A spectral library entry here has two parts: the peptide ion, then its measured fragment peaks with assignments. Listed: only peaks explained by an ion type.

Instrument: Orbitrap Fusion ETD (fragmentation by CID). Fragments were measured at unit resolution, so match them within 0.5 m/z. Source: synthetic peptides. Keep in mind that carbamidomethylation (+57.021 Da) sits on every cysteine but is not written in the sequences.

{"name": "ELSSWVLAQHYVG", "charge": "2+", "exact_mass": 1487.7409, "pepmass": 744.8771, "mz": [475.18, 575.31, 576.35, 603.29, 657.91, 674.32, 675.41, 684.44, 685.35, 698.54, 702.33, 707.49, 735.67, 787.39, 788.45, 797.39, 815.43, 816.47, 886.50, 1014.41, 1072.52, 1133.64, 1151.55, 1159.59, 1246.60, 1296.65, 1314.59], "rel_int": [7, 3, 12, 9, 46, 22, 4, 23, 4, 30, 9, 100, 11, 20, 3, 12, 10, 3, 16, 8, 4, 4, 7, 3, 5, 7, 11], "annotation": ["y(4)", "a(5)", "b(10) 2+", "y(5) or b(5)", "b(11) 2+", "y(6)", "y(6) isotope", "b(6)-H2O", "b(6)-H2O isotope", "b(12)-H2O 2+", "b(6)", "b(12) 2+", "parent-H2O 2+", "y(7)", "y(7) isotope", "b(7)-H2O", "b(7)", "b(7) isotope", "y(8) or b(8)", "b(9)", "y(9)", "b(10)-H2O", "b(10)", "y(10)", "y(11)", "b(11)-H2O", "b(11)"]}
Probability: 0.99

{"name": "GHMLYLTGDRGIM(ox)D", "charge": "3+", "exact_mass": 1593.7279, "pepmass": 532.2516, "mz": [281.06, 390.31, 408.67, 437.47, 440.62, 451.15, 488.19, 497.36, 526.37, 601.45, 648.89, 658.04, 715.39, 716.34, 722.43, 731.61, 779.35, 780.34, 880.35], "rel_int": [21, 8, 9, 4, 18, 6, 60, 7, 47, 7, 10, 79, 11, 5, 13, 100, 12, 7, 6], "annotation": ["y(2)", "y(7) 2+", "b(7) 2+", "b(8) 2+", "y(8) 2+", "y(4)", "b(13) 3+", "y(9) 2+", "parent-H2O 3+", "b(11) 2+", "b(12)-H2O 2+", "b(12) 2+", "b(6)", "b(6) isotope", "y(6) or b(13)-H2O 2+", "b(13) 2+", "y(7)", "y(7) isotope", "y(8)"]}
Probability: 0.99

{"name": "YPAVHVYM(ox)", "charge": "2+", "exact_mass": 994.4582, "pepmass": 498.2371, "mz": [166.04, 233.10, 261.12, 329.12, 416.80, 428.12, 431.34, 489.06, 565.23, 568.34, 664.39, 667.32, 668.34, 735.38, 736.35, 830.38, 831.38, 832.42], "rel_int": [12, 15, 14, 38, 100, 13, 9, 99, 12, 15, 10, 41, 12, 56, 10, 44, 11, 26], "annotation": ["y(1)", "a(2)", "b(2)", "y(2)", "y(7) 2+", "y(3)", "b(4)", "parent-H2O 2+", "y(4)", "b(5)", "y(5)", "b(6)", "b(6) isotope", "y(6)", "y(6) isotope", "b(7)", "b(7) isotope", "y(7)"]}
Probability: 0.99

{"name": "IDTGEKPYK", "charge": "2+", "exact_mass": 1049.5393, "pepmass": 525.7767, "mz": [211.08, 229.21, 312.14, 330.11, 369.14, 387.19, 389.31, 407.25, 408.21, 411.83, 498.28, 516.63, 535.31, 647.39, 664.30, 703.42, 721.38, 722.36, 804.45, 822.47, 823.39, 904.43], "rel_int": [15, 7, 6, 10, 11, 7, 5, 25, 5, 61, 7, 100, 15, 5, 10, 6, 53, 18, 5, 46, 12, 10], "annotation": ["b(2)-H2O", "b(2)", "b(3)-H2O", "b(3)", "b(4)-H2O", "b(4)", "y(3)-H2O", "y(3)", "y(3) isotope", "y(7) 2+", "b(5)-H2O", "parent-H2O 2+", "y(4)", "y(5)-NH3", "y(5)", "y(6)-H2O", "y(6)", "y(6) isotope", "y(7)-H2O", "y(7)", "y(7) isotope", "b(8)"]}
Probability: 0.99

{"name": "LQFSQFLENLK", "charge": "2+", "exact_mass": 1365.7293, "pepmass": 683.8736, "mz": [225.07, 242.13, 374.24, 389.23, 503.28, 504.28, 563.41, 587.35, 599.37, 604.36, 605.42, 616.40, 617.38, 618.52, 627.52, 674.83, 751.37, 763.45, 764.48, 847.49, 864.51, 865.43, 891.53, 892.46, 978.52, 979.54, 993.50, 994.53, 1108.56, 1125.54, 1126.53, 1220.61, 1221.60], "rel_int": [6, 27, 12, 12, 24, 7, 6, 5, 7, 11, 5, 19, 10, 12, 15, 16, 6, 24, 15, 7, 13, 7, 11, 8, 35, 24, 8, 6, 8, 100, 78, 9, 8], "annotation": ["b(2)-NH3", "b(2)", "y(3)", "b(3)", "y(4)", "y(4) isotope", "y(9) 2+", "b(5)-NH3", "y(5)-NH3", "b(5)", "b(5) isotope", "y(5)", "y(5) isotope", "y(10)-H2O 2+", "y(10) 2+", "parent-H2O 2+", "b(6)", "y(6)", "y(6) isotope", "b(7)-NH3", "b(7)", "b(7) isotope", "y(7)", "y(7) isotope", "y(8)", "y(8) isotope", "b(8)", "b(8) isotope", "y(9)-NH3", "y(9)", "y(9) isotope", "b(10)", "b(10) isotope"]}
Probability: 0.99

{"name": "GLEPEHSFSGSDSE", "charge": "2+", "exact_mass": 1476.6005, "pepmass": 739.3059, "mz": [235.07, 300.10, 332.23, 476.18, 494.17, 563.15, 581.11, 589.85, 622.28, 645.35, 654.33, 663.26, 665.83, 728.16, 730.43, 815.32, 879.41, 897.40, 898.39, 952.34, 966.48, 984.42, 985.41, 1041.44, 1128.46, 1129.47, 1160.42, 1178.42, 1179.48, 1243.50, 1244.52, 1307.55, 1330.56], "rel_int": [9, 8, 5, 9, 15, 9, 50, 61, 21, 9, 22, 12, 90, 7, 94, 6, 8, 51, 8, 9, 6, 38, 6, 19, 34, 6, 15, 100, 23, 38, 7, 6, 7], "annotation": ["y(2)", "b(3)", "y(3)-H2O", "y(5)-H2O", "y(5)", "y(6)-H2O", "y(6)", "y(11) 2+", "b(12) 2+", "b(6)-H2O or y(12)-H2O 2+", "y(12) 2+", "b(6)", "b(13) 2+", "y(7)", "parent-H2O 2+", "y(8)", "b(8)-H2O", "b(8)", "b(8) isotope", "y(9)", "b(9)-H2O", "b(9)", "b(9) isotope", "b(10)", "b(11)", "b(11) isotope", "y(11)-H2O", "y(11)", "y(11) isotope", "b(12)", "b(12) isotope", "y(12)", "b(13)"]}
Probability: 0.99